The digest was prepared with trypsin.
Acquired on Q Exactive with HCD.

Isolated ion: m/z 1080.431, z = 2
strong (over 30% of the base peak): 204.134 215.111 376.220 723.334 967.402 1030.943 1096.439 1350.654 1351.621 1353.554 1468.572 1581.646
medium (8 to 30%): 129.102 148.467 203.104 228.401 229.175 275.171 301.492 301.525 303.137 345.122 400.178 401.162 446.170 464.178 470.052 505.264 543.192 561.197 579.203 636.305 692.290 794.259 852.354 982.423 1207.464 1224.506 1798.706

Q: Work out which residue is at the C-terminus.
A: Lysine (K).

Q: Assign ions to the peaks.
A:
- y2 +GK, 204.134
- y3 +A, 275.171
- y4 +T, 376.220
- y5 +E, 505.264
- y6 +M, 636.305
- y7 +S, 723.334
- y9 +DE, 967.402
- y10 +E, 1096.439
- y11 +Q, 1224.506
- y12 +E, 1353.554
- y13 +D, 1468.572
- y14 +L, 1581.646
- b5, 464.178
- b6 +D, 579.203
- b7 +L, 692.290
- y1-H2O, 129.102
- y11-NH3, 1207.464
- b4-H2O, 345.122
- b5-H2O, 446.170
- b6-H2O, 561.197

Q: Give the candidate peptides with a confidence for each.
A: GGTM(ox)TDLDEQEDESMETAGK - 99%

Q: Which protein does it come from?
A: SWI/SNF related BAF chromatin remodeling complex subunit C2 (SMARCC2, A0A8V1A2V3, Gallus gallus), residues 374 to 393.